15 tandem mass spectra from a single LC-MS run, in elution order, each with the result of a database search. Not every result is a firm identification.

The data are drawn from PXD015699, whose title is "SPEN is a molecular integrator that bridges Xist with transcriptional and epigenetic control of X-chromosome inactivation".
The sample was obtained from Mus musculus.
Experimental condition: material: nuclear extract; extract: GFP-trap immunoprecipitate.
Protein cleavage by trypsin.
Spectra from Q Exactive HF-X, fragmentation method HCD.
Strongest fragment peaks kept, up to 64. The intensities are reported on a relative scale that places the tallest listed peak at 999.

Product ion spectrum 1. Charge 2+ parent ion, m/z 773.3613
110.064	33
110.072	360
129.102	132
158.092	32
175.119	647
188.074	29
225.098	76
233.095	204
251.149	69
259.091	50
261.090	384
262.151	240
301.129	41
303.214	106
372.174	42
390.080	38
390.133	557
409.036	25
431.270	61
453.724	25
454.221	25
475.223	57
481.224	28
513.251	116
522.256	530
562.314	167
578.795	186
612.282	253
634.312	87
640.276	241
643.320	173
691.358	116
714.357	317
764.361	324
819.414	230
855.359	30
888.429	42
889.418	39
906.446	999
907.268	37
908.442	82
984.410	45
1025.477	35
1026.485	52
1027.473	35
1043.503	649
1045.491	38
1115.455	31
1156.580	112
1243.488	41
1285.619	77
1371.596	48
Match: MEELHSQEMQKR
How sure: 99%
Modifications: none | Molecular formula: C62H104N20O22S2 | Backbone bonds with an ion: 10 of 11 | From protein: Splicing factor, proline- and glutamine-rich (Sfpq, Q8VIJ6)
Identified fragments: 110.072 imm H, 158.092 y1-NH3, 175.119 y1, 225.098 int(HS), 233.095 a2, 251.149 int(LH), 259.091 int(EE), 261.090 b2, 303.214 y2, 372.174 int(EEL), 390.133 b3, 431.270 y3, 453.724 y7++, 454.221 y7++ isotope, 513.251 y8-H2O++, 522.256 y8++, 562.314 y4, 578.795 y9++, 612.282 a5, 634.312 y10-H2O++, 640.276 b5, 643.320 y10++, 691.358 y5, 764.361 prec-H2O++, 819.414 y6, 855.359 b7, 888.429 y7-H2O, 889.418 y7-NH3, 906.446 y7, 984.410 b8, 1026.485 y8-NH3, 1043.503 y8, 1115.455 b9, 1156.580 y9, 1285.619 y10, 1371.596 b11

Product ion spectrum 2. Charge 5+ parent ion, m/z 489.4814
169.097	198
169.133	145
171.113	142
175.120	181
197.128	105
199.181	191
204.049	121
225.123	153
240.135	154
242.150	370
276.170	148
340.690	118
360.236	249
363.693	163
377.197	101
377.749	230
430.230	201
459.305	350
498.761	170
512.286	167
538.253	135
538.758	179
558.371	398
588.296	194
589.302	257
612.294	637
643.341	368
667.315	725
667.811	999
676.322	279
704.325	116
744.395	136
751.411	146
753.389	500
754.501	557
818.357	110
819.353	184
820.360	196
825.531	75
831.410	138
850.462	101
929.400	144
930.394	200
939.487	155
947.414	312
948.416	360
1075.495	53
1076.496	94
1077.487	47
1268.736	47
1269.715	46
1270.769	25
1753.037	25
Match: SQKPAPAAPAQKPGTSTAPVVVGKR
How sure: 90%
Modifications: none | Molecular formula: C107H183N33O32 | Backbone bonds with an ion: 10 of 24 | From protein: Kinesin-like protein (Kifc1, A0A068BFR6)
Identified fragments: 175.120 y1, 240.135 int(APA), 340.690 b7++, 360.236 y3, 377.749 y7++, 459.305 y4, 512.286 b5, 558.371 y5, 751.411 b8, 754.501 y7, 825.531 y8, 1268.736 y13

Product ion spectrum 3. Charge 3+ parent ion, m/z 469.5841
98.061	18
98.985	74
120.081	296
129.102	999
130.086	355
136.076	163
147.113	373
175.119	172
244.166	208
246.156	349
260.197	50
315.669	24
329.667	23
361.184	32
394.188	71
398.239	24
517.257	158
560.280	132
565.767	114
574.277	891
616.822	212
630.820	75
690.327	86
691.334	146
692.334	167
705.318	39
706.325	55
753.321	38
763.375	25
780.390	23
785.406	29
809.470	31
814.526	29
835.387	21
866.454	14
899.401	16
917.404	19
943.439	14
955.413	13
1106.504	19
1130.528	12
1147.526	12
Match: ESRREEFVNIK
How sure: 95%
Modifications: none | Molecular formula: C60H99N19O20 | Backbone bonds with an ion: 5 of 10 | From protein: Protein regulator of cytokinesis 1 (Prc1, Q99K43)
Identified fragments: 120.081 imm F, 129.102 y1-H2O, 130.086 y1-NH3, 147.113 y1, 260.197 y2, 329.667 b5++, 361.184 int(FVN), 394.188 b6++, 517.257 b8++, 565.767 b9-NH3++, 574.277 b9++, 630.820 b10++, 917.404 b7-NH3, 1130.528 b9-NH3

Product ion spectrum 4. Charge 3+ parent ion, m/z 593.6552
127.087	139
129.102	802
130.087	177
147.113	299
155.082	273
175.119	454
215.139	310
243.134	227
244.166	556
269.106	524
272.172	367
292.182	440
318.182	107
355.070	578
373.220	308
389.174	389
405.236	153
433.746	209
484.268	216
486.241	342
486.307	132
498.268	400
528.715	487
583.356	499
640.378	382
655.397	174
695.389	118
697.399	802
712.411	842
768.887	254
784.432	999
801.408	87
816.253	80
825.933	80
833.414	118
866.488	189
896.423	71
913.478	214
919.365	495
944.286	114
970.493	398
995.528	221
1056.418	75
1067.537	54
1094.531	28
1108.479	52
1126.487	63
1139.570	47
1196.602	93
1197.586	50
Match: KVRGDVGPGESGGPLTPR
How sure: 99%
Modifications: none | Molecular formula: C75H127N25O25 | Backbone bonds with an ion: 12 of 17 | From protein: ETS domain-containing transcription factor ERF (Erf, P70459)
Identified fragments: 127.087 int(GP-CO), 155.082 int(GP), 175.119 y1, 215.139 int(LT), 272.172 y2, 292.182 y5++, 373.220 y3, 405.236 b8++, 433.746 b9++, 486.307 y4, 498.268 b10++, 583.356 y5, 640.378 y6, 695.389 b7-NH3, 697.399 y7, 712.411 b7, 784.432 y8, 825.933 y17++, 866.488 b9, 913.478 y9, 970.493 y10, 995.528 b10, 1196.602 b13

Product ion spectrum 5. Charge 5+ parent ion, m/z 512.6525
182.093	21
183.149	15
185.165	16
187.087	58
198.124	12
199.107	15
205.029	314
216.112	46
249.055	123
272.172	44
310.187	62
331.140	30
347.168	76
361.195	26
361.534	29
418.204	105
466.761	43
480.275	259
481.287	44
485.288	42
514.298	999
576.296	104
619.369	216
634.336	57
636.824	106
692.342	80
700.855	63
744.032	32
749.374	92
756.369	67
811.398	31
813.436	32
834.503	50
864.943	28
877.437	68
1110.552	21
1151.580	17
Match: SGWEENKSLQQGDEHSKPPHLR
How sure: 90%
Modifications: none | Molecular formula: C109H167N35O37 | Backbone bonds with an ion: 5 of 21 | From protein: Pre-mRNA cleavage complex 2 protein Pcf11 (Pcf11, G3X9Z4)
Identified fragments: 310.187 y5++, 331.140 b3, 619.369 y5, 636.824 y11++, 692.342 y12-NH3++, 700.855 y12++, 756.369 y13-NH3++, 864.943 y15++

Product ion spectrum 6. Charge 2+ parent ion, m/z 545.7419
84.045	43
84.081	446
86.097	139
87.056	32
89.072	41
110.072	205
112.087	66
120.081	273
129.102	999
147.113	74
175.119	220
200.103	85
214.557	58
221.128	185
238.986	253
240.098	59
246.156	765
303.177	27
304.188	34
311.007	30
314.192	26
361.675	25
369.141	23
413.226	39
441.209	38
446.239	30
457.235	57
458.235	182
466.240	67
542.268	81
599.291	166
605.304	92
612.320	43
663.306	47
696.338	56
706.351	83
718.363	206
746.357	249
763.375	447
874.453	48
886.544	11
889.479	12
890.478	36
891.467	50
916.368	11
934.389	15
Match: no peptide assigned

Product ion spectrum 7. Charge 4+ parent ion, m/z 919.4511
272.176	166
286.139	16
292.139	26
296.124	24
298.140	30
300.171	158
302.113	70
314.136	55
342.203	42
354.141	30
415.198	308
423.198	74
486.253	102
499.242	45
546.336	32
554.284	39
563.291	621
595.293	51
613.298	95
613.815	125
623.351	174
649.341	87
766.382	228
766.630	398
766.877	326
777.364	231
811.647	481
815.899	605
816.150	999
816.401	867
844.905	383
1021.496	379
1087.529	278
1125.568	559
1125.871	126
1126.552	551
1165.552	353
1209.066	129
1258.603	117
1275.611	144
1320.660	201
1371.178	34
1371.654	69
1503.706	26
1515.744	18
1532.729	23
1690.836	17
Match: IWDPTPSHTPAGAATPGRGDTPGHATPGHGGATSSARK
How sure: 90%
Modifications: none | Molecular formula: C156H240N52O52 | Backbone bonds with an ion: 10 of 37 | From protein: Splicing factor 3B subunit 1 (Sf3b1, Q99NB9)
Identified fragments: 272.176 a2, 286.139 int(TPS), 292.139 int(PGH), 296.124 int(DPT-H2O), 300.171 b2, 314.136 int(DPT), 415.198 b3, 423.198 int(TPSH), 486.253 y10++, 554.284 y12-H2O++, 563.291 y12++, 595.293 b5-H2O, 613.298 b5, 613.815 y13++, 649.341 y14++, 815.899 y35++++, 816.150 y35++++ isotope, 816.401 y35++++ 2nd isotope, 1021.496 y33+++, 1087.529 y35+++, 1125.568 y12, 1125.871 y36+++, 1275.611 b26++, 1320.660 y29++, 1371.178 y30++, 1503.706 b15

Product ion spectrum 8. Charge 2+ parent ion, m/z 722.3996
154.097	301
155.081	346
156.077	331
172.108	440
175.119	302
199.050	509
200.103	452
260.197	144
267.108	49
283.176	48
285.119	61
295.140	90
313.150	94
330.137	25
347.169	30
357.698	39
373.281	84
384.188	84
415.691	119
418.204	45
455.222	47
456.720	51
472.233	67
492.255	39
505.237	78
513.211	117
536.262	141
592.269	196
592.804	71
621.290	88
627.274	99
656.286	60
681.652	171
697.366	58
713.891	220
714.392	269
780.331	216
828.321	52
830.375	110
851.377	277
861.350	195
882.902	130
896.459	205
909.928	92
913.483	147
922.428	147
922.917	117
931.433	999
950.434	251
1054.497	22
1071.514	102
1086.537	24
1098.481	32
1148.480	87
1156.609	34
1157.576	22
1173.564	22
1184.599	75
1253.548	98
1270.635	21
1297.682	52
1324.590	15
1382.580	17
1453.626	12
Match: QRESSNQIQLLK
How sure: 90%
Modifications: none | Molecular formula: C60H106N20O21 | Backbone bonds with an ion: 5 of 11 | From protein: Kinesin-like protein KIF22 (Kif22, Q3V300)
Identified fragments: 260.197 y2, 373.281 y3, 415.691 b7++, 472.233 b8++, 536.262 b9++, 592.804 b10++, 713.891 prec-NH3++, 714.392 prec-NH3++ isotope, 830.375 b7, 1054.497 b9-NH3, 1071.514 b9, 1156.609 a10, 1184.599 b10, 1297.682 b11

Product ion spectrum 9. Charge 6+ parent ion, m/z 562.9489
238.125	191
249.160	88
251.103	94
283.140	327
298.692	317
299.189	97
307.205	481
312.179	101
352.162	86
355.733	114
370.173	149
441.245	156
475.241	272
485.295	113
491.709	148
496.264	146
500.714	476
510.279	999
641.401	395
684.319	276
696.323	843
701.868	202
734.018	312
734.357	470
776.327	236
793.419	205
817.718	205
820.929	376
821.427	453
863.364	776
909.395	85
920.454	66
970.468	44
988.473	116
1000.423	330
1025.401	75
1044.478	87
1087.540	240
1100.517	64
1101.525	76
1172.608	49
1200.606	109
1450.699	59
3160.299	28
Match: KSKSPIPGQSYLGTERPSSVSSVHSEGDYHR
How sure: 90%
Modifications: none | Molecular formula: C144H226N44O50 | Backbone bonds with an ion: 8 of 30 | From protein: Nuclear receptor corepressor 1 (Ncor1, Q60974)
Identified fragments: 238.125 y3++, 283.140 int(PGQ), 312.179 y2, 370.173 int(PGQS), 475.241 y3, 491.709 y8-H2O++, 500.714 y8++, 641.401 b6, 696.323 y19+++, 734.018 y20+++, 734.357 y20+++ isotope, 776.327 y6, 863.364 y7, 1000.423 y8, 1100.517 y20++

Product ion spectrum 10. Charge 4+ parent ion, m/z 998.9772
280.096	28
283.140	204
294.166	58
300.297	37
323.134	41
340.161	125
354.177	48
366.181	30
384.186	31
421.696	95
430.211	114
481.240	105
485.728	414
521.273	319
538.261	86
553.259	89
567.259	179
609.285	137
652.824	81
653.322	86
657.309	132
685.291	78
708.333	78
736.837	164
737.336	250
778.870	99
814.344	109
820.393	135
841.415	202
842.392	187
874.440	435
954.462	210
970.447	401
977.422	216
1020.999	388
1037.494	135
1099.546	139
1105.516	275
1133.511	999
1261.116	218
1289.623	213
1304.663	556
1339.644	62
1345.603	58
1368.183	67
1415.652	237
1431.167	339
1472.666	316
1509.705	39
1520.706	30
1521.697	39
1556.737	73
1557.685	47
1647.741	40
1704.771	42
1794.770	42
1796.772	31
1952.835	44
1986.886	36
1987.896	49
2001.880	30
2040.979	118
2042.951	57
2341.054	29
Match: RHEAYGQQYPGQGPPTGQPPYGGHQPGLYPQQPNYK
How sure: 90%
Modifications: none | Molecular formula: C180H254N52O53 | Backbone bonds with an ion: 12 of 35 | From protein: AT-rich interactive domain-containing protein 1B (Arid1b, E9Q4N7)
Identified fragments: 283.140 int(PGQ), 294.166 b2, 340.161 int(QPN), 354.177 int(PQQ), 384.186 int(PTGQ), 421.696 b7++, 481.240 int(PPTGQ), 485.728 b8++, 521.273 y4, 567.259 b9++, 657.309 b5, 736.837 b13++, 737.336 b13++ isotope, 842.392 b7, 874.440 y7, 970.447 b8, 1020.999 y18++, 1037.494 y8, 1105.516 a9, 1133.511 b9, 1261.116 y23++, 1289.623 y24++, 1304.663 y11, 1415.652 b12, 1472.666 b13, 2040.979 y18

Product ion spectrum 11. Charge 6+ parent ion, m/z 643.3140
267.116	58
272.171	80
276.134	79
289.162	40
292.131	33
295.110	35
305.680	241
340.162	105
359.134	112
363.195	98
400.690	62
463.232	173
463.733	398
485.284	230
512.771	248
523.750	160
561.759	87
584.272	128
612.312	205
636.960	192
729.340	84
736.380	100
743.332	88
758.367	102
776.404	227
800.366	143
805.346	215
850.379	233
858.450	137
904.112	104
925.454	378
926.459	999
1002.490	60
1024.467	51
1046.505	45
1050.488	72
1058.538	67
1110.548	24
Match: no confident match

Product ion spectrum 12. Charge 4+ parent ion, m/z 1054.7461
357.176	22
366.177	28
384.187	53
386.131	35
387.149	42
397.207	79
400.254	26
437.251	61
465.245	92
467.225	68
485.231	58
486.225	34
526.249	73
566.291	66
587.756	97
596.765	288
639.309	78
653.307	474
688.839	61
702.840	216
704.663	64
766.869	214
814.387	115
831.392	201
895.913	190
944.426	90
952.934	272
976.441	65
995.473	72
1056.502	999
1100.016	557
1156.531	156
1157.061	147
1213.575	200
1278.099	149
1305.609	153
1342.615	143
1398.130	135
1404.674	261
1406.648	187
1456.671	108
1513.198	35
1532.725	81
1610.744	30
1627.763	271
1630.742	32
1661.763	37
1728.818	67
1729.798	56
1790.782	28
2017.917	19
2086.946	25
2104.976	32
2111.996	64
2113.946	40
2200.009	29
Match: VDLHTSGEHSELVQEENLSPGTQTPSNDKTSMLQEYSK
How sure: 90%
Modifications: none | Molecular formula: C176H279N49O69S | Backbone bonds with an ion: 16 of 37 | From protein: Zinc finger protein 281 (Znf281, Q99LI5)
Identified fragments: 357.176 int(VQE), 366.177 int(DLH), 384.187 int(PGTQ), 387.149 int(QEE), 397.207 y3, 437.251 a4, 465.245 b4, 467.225 int(DLHT), 485.231 int(PGTQT), 526.249 y4, 566.291 b5, 587.756 b11-H2O++, 596.765 b11++, 653.307 b12++, 702.840 b13++, 704.663 y19+++, 766.869 b14++, 814.387 y14++, 831.392 b15++, 895.913 b16++, 944.426 b17-NH3++, 952.934 b17++, 976.441 b9, 1056.502 y19++, 1100.016 y20++, 1213.575 y22++, 1278.099 y23++, 1305.609 b12, 1342.615 y24++, 1398.130 y25-NH3++, 1404.674 b13, 1406.648 y25++, 1532.725 b14, 1610.744 y14-NH3, 1627.763 y14, 1661.763 b15, 1728.818 y15, 2104.976 b19, 2111.996 y19

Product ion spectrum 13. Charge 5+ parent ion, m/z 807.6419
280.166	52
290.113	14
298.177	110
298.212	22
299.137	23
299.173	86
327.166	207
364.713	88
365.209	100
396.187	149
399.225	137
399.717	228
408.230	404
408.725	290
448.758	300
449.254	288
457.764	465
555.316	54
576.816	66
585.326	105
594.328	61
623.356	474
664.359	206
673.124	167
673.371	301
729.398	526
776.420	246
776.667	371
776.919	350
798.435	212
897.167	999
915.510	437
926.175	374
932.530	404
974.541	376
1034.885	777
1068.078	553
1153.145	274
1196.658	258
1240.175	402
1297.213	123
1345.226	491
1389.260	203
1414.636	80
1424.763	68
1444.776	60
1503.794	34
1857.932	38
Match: QAKLPHASVPSAASPLSSGLTSFTLKPDGTRVLPNFVSR
How sure: 90%
Modifications: none | Molecular formula: C180H293N51O54 | Backbone bonds with an ion: 10 of 38 | From protein: Sal-like protein 4 (Sall4, Q8BX22)
Identified fragments: 280.166 int(SPL-H2O), 298.177 int(SPL), 327.166 int(PSAA), 364.713 b7-H2O++, 365.209 b7-NH3++, 408.230 b8-H2O++, 408.725 b8-NH3++, 449.254 b14+++, 457.764 b9-H2O++, 555.316 int(PLSSGL), 585.326 b12-H2O++, 594.328 b12++, 623.356 y11++, 664.359 b14-H2O++, 673.371 b14++, 729.398 y13++, 897.167 y25+++, 915.510 b9-NH3, 926.175 y26+++, 932.530 b9, 1034.885 y30+++, 1068.078 y19++, 1153.145 y21++, 1196.658 y22++, 1240.175 y23++, 1345.226 y25++, 1424.763 b15-H2O

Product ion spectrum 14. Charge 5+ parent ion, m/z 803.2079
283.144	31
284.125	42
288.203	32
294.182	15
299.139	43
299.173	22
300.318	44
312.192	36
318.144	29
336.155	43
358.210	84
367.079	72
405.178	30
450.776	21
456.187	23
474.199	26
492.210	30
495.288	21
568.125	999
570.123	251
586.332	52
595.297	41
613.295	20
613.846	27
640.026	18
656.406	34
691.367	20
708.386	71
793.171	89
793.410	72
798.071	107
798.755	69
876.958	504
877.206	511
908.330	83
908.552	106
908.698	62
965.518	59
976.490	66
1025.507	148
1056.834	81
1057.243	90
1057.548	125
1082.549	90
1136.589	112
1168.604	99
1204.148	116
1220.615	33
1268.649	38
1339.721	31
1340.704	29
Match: no reliable match

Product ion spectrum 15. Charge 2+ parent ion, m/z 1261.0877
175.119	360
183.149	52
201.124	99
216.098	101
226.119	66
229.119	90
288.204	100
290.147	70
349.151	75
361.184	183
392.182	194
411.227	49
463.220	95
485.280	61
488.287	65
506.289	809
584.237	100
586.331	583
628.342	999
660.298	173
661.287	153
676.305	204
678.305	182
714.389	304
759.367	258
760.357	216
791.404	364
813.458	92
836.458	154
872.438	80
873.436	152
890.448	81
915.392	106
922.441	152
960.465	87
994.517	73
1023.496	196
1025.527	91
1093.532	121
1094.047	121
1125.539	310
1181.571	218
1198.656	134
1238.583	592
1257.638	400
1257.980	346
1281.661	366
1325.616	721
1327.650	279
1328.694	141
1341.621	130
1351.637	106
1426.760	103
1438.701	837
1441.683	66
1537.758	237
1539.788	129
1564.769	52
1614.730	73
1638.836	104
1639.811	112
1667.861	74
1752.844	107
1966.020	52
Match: unassigned